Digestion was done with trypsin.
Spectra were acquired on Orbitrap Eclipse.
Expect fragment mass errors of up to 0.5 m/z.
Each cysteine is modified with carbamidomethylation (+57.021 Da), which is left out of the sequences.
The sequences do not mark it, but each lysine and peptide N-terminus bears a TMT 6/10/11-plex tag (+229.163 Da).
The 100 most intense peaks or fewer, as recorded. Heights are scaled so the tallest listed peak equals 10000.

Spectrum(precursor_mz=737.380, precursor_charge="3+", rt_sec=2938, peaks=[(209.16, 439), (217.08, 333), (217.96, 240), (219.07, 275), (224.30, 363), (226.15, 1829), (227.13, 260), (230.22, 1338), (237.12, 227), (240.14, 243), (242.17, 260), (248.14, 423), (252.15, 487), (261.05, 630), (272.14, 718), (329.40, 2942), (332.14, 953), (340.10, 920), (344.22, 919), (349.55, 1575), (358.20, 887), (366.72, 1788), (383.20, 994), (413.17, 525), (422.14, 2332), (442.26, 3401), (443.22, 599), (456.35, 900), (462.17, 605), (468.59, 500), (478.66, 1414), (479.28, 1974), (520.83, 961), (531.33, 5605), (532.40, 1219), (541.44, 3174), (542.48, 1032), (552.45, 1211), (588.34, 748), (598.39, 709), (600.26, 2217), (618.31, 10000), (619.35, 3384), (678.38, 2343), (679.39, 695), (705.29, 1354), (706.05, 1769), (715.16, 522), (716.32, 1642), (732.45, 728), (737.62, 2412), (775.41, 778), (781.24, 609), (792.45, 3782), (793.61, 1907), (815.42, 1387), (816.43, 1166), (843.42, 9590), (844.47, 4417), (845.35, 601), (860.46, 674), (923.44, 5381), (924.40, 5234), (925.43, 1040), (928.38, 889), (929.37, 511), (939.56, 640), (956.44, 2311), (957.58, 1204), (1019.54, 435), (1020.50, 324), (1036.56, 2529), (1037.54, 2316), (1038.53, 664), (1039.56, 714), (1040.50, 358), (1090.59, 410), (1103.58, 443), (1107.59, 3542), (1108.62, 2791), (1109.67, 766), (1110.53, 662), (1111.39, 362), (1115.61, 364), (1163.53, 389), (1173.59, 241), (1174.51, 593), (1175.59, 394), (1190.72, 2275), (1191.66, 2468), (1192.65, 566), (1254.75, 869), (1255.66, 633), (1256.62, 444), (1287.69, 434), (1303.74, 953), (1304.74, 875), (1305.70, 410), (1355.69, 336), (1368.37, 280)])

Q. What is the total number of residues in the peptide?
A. 18 residues long.

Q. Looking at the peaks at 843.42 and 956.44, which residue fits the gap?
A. The two peaks differ by 113.02; this matches leucine or isoleucine (L/I), residue mass 113.08.

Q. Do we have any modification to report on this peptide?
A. Yes. The peptide carries the following: oxidation on M8.

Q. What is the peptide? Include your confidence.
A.
#1 EGDSPQLM[Oxidation]AIMNHVLGPR: secure

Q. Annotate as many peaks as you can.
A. y2 at 272.14, y4 at 442.26, y5 at 541.44, y6 at 678.38, y7 at 792.45, y8 at 923.44, y9 at 1036.56, y10 at 1107.59, y11 at 1254.75, b3 at 531.33, b4 at 618.31, b5(2+) at 358.20, b6 at 843.42, b7 at 956.44, b8 at 1103.58, b8(2+) at 552.45, b9 at 1174.51, b10 at 1287.69, y7-NH3 at 775.41, y9-NH3 at 1019.54, y10-NH3 at 1090.59, b4-H2O at 600.26, b7-NH3 at 939.56, a6 at 815.42, y4 13C at 443.22, b3 13C at 532.40, y5 13C at 542.48, b4 13C at 619.35, y6 13C at 679.39, y7 13C at 793.61, b6 13C at 844.47, b7 13C at 957.58, y9-NH3 13C at 1020.50, y10 13C at 1108.62, b9 13C at 1175.59, y11 13C at 1255.66